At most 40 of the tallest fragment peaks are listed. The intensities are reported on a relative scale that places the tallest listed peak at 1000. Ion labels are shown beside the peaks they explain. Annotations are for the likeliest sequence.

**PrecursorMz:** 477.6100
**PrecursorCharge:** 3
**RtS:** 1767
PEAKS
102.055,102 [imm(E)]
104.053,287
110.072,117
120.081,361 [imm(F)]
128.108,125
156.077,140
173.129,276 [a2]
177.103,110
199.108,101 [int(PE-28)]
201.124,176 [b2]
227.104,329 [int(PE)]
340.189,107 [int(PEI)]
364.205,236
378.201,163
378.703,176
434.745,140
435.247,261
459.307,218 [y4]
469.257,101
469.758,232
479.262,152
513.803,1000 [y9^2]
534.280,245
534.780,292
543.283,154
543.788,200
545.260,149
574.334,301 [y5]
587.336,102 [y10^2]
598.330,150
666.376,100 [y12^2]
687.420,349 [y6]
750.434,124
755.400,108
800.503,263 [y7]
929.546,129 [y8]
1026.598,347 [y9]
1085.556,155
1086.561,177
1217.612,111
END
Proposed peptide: VTGFPEILDGRVK, 99%
Mass error: +10.6 ppm
Bonds covered: 9 of 12
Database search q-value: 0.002
Measured neutral mass: 1429.808 Da
Order not shown by the fragments: G10-K13

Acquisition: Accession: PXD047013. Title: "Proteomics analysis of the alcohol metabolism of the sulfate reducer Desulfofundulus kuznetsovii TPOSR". Taxonomy: Desulfofundulus sp. TPOSR. Sample details: strain: TPOSR (DSM 110707); genome: GCF_011393055.1; material: cells; treatment: methanol (20 mM) as electron donor; time: mid-exponential phase. Proteins were digested with trypsin. Run on Orbitrap Exploris 480, fragmented with HCD.